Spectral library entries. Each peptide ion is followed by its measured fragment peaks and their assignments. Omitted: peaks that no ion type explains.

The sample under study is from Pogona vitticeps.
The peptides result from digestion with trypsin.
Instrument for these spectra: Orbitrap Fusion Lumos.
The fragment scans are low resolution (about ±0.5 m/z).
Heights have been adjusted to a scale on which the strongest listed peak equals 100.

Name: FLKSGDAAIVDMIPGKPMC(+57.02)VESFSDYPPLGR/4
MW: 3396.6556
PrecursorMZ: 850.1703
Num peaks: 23
539.44 36 y5
559.61 18 b11++
702.44 29 y6
719.46 9 b7
790.52 24 b8
817.48 18 y7
829.58 9 y14++
877.80 16 y15++
903.55 17 b9
904.56 37 y8
986.53 18 b27+++
1010.18 18 y18-H2O++
1019.26 100 y18++
1051.58 19 y9
1075.39 14 b30+++ or y19++
1099.73 9 b11-H2O
1117.65 31 b11
1138.58 22 y10
1198.78 12 y21++
1267.66 15 y11
1348.80 8 b25++ or y12-H2O
1361.75 17 b13
1754.80 26 y15
Confidence: 99%

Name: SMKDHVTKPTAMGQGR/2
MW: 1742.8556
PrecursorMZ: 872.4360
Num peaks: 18
462.26 16 b4
571.36 13 a5
599.28 24 b5
642.07 30 y12++
670.31 19 a6
698.38 50 b6
763.59 32 y14++
799.40 29 b7
817.44 91 y8
828.98 22 y15++
863.44 33 precursor-H2O++
927.57 46 b8
945.56 32 y9
1046.55 100 y10
1145.64 59 y11
1282.75 32 y12
1367.73 12 b13-NH3
1397.68 20 y13
Confidence: 99%